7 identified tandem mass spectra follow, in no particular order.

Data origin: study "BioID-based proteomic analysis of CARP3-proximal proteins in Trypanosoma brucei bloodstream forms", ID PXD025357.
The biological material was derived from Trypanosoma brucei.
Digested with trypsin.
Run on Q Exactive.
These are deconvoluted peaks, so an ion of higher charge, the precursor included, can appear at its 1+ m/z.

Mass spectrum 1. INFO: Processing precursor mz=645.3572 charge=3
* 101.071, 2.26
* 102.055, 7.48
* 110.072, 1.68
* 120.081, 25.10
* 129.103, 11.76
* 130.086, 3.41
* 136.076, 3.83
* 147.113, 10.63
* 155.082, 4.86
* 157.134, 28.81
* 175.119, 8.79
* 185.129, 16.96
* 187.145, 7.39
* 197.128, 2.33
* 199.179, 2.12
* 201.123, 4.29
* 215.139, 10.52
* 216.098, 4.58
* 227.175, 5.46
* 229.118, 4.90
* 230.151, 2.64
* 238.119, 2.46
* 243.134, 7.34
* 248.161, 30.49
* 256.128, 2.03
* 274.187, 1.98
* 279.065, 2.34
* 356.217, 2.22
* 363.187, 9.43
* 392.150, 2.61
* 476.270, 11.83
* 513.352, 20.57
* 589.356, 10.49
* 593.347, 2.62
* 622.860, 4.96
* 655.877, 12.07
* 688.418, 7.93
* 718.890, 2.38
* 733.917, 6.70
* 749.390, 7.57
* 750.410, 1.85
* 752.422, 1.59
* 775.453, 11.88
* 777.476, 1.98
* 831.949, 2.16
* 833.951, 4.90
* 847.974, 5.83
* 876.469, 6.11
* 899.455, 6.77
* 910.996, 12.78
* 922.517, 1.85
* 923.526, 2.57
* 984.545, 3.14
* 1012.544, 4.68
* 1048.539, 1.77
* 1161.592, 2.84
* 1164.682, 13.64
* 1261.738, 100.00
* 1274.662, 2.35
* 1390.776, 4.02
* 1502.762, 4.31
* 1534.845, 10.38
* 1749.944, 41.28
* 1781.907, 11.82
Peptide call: LASQVDRELFSVLLDTK
Reliability: 99%
Next best: nothing close
Peaks accounted for: 1749.94: y15, 248.16: y2, 157.13: a2, 120.08: imm. F, 185.13: b2, 911.00: y16++, 775.45: y7, 476.27: y4, 129.10: y1-H2O, 147.11: y1, 215.14: internal EL-CO, 589.36: y5, 1534.85: y13, 363.19: y3, 688.42: y6, 102.06: imm. E, 243.13: internal EL, 899.46: b8, 227.18: internal LL, 229.12: internal LD, 1012.54: b9, 216.10: internal SQ, 201.12: internal LD-CO, 130.09: y1-NH3, 984.55: a9, 230.15: y2-H2O, 101.07: imm. Q, 831.95: y14++, 199.18: internal LL-CO, 922.52: y8

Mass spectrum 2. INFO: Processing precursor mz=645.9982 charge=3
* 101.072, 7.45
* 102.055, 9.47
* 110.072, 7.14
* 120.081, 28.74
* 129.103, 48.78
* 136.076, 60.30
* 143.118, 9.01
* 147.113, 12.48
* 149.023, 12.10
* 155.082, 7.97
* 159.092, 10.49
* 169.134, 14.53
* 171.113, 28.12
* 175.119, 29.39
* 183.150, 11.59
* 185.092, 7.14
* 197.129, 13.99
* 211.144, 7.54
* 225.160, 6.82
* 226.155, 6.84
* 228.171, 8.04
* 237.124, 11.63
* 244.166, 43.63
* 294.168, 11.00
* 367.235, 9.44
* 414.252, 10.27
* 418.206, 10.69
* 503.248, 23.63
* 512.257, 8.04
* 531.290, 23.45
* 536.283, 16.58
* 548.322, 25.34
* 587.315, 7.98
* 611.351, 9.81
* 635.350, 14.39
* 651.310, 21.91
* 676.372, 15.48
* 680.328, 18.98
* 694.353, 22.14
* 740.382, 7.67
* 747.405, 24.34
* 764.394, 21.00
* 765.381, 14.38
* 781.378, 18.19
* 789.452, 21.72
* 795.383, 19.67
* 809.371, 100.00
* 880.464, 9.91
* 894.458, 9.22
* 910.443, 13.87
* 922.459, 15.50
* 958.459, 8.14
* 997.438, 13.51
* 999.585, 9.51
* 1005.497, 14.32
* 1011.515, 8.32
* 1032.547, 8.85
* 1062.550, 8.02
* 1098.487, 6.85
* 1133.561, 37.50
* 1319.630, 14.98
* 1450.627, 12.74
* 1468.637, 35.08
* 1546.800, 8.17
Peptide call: TDKGNKTDQAILDFVDR
Reliability: 90%
Next best: nothing close
Peaks accounted for: 175.12: y1, 120.08: imm. F, 651.31: y5, 764.39: y6, 536.28: y4, 765.38: b14-H2O++, 101.07: imm. Q

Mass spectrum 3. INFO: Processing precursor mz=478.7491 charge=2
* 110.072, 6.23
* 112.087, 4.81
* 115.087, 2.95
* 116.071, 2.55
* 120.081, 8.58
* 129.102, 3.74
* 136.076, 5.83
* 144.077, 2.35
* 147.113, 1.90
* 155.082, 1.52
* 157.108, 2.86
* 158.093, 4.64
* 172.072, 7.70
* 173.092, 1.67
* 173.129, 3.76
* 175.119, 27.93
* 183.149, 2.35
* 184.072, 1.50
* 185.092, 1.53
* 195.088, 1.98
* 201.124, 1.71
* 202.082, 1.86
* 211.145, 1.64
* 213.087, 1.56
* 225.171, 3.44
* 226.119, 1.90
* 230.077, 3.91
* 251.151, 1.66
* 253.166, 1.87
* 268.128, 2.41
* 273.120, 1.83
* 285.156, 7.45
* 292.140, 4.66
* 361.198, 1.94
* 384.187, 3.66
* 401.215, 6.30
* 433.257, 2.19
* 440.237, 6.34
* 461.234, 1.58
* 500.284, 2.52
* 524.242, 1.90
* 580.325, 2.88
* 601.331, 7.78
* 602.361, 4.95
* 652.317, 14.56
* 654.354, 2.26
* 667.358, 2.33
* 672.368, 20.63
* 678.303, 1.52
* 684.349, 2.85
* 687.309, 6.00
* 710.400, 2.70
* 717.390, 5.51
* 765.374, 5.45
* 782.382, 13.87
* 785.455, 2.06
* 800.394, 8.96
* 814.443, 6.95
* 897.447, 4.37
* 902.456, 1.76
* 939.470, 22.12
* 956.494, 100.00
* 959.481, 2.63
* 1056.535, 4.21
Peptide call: RLYFSDR
Reliability: 99%
Next best: nothing close
Peaks accounted for: 956.49: precursor, 175.12: y1, 782.38: b6, 800.39: y6, 120.08: imm. F, 687.31: y5, 136.08: imm. Y, 112.09: imm. R-NH3, 158.09: y1-NH3, 580.33: b4, 157.11: y1-H2O, 667.36: b5, 433.26: b3, 524.24: y4, 253.17: b2-NH3, 273.12: y2-NH3

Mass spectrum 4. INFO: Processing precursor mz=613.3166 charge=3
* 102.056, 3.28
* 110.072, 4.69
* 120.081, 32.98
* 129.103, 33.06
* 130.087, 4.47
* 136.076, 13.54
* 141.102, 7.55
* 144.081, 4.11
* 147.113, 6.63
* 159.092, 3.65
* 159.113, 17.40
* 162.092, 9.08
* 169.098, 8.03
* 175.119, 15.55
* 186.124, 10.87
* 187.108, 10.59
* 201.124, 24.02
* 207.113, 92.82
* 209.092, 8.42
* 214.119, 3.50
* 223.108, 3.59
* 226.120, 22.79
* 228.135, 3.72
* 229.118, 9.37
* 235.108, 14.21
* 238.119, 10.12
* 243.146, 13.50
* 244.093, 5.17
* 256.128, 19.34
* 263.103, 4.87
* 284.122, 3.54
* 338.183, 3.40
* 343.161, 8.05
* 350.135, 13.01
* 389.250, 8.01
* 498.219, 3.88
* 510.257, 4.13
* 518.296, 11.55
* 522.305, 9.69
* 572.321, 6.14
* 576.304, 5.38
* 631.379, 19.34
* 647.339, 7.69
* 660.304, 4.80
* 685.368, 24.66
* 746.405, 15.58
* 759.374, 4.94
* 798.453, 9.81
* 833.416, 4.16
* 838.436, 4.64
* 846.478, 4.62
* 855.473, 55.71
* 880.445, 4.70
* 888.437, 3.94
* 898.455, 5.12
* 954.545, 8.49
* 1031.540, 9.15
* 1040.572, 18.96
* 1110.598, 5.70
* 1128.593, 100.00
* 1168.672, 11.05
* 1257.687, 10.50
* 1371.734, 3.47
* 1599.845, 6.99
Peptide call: KEEC[+57.0215]LVQITNISFEK
Reliability: 90%
Next best: nothing close
Peaks accounted for: 129.10: y1-H2O, 120.08: imm. F, 147.11: y1, 759.37: b6, 660.30: b5, 838.44: y7, 130.09: y1-NH3, 510.26: y4, 102.06: imm. E

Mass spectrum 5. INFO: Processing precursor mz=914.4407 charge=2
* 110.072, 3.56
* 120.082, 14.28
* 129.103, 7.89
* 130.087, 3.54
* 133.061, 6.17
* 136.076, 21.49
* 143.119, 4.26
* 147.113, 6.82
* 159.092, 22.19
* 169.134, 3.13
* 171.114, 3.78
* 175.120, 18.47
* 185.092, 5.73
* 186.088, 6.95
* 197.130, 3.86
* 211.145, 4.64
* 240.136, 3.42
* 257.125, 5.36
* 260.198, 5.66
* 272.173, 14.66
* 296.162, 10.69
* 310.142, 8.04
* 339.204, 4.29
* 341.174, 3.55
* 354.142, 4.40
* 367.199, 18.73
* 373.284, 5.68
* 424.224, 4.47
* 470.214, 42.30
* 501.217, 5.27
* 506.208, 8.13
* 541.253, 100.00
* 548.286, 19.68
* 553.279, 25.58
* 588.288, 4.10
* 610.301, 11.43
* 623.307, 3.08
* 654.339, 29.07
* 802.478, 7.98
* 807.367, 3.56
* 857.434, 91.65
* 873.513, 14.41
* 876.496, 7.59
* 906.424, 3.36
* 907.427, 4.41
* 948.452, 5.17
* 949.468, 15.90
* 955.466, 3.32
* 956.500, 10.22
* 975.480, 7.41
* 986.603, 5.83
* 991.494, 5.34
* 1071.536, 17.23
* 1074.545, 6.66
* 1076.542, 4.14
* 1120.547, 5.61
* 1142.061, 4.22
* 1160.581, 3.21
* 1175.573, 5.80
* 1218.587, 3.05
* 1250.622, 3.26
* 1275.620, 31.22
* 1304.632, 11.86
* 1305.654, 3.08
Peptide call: [-17.0265]-QLAAWGFDVPC[+57.0215]SGALPR
Reliability: 90%
Next best: nothing close
Peaks accounted for: 857.43: y8, 1275.62: y12, 553.28: b5, 159.09: imm. W, 367.20: b4, 175.12: y1, 1071.54: y10, 272.17: y2, 120.08: imm. F, 610.30: b6, 296.16: b3, 956.50: y9, 506.21: internal WGFD, 339.20: a4, 197.13: a2

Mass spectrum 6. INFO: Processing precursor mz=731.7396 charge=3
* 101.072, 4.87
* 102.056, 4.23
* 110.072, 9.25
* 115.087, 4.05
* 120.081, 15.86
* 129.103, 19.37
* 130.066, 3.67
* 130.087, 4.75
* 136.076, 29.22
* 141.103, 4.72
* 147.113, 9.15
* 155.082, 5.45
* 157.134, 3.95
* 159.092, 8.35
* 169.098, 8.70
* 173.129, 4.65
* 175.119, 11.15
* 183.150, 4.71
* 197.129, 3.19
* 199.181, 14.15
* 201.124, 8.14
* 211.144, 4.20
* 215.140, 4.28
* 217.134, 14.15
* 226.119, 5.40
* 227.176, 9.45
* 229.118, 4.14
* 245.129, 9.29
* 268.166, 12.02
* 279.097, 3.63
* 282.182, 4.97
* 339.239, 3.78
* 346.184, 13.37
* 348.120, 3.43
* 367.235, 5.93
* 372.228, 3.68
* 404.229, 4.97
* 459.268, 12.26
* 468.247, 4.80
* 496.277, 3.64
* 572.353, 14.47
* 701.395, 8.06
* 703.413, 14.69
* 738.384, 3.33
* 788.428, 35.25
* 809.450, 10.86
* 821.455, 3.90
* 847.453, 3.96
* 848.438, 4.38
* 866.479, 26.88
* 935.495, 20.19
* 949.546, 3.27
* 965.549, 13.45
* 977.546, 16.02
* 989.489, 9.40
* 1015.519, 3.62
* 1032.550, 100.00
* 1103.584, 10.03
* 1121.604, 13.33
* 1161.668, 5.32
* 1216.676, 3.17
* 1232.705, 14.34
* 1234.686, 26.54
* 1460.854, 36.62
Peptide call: VKNPLEQPALAPFSEIIGNR
Reliability: 99%
Next best: nothing close
Peaks accounted for: 1032.55: y9, 788.43: y7, 935.50: y8, 977.55: b9, 120.08: imm. F, 572.35: y5, 199.18: internal II-CO, 217.13: internal PF-CO, 346.18: y3, 459.27: y4, 268.17: b5-NH3++, 175.12: y1, 809.45: b7, 1103.58: y10, 227.18: internal II, 245.13: internal PF, 169.10: internal PA, 701.40: y6, 226.12: internal QP, 1161.67: b11, 282.18: internal PAL, 101.07: imm. Q, 468.25: y8++, 141.10: internal PA-CO, 102.06: imm. E, 211.14: b2-NH3, 1015.52: y9-NH3, 949.55: a9, 1216.68: y11

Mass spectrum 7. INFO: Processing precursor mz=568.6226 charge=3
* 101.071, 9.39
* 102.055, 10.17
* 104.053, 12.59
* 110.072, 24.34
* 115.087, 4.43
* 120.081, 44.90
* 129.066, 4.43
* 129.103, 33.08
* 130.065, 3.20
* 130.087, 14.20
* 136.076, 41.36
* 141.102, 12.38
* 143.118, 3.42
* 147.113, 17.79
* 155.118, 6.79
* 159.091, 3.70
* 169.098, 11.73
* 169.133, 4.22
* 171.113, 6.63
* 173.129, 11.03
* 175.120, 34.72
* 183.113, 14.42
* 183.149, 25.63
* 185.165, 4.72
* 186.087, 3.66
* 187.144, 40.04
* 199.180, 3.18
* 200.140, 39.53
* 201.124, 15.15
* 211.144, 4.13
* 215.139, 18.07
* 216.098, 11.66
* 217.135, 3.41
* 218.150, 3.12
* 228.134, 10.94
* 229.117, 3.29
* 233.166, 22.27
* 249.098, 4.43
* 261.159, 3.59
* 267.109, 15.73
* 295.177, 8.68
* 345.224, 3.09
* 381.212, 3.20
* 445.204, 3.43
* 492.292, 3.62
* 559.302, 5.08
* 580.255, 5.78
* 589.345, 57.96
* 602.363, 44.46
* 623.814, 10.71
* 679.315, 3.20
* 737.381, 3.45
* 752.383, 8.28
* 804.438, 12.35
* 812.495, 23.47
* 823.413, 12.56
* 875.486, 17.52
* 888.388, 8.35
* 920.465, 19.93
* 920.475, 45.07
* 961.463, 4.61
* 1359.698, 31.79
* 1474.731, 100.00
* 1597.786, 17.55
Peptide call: EHTFTVANNTPFAVR
Reliability: 90%
Next best: nothing close
Peaks accounted for: 589.35: y5, 120.08: imm. F, 175.12: y1, 110.07: imm. H, 267.11: b2, 804.44: y7, 102.06: a1, 295.18: y5++, 249.10: b2-H2O, 492.29: y4, 345.22: y3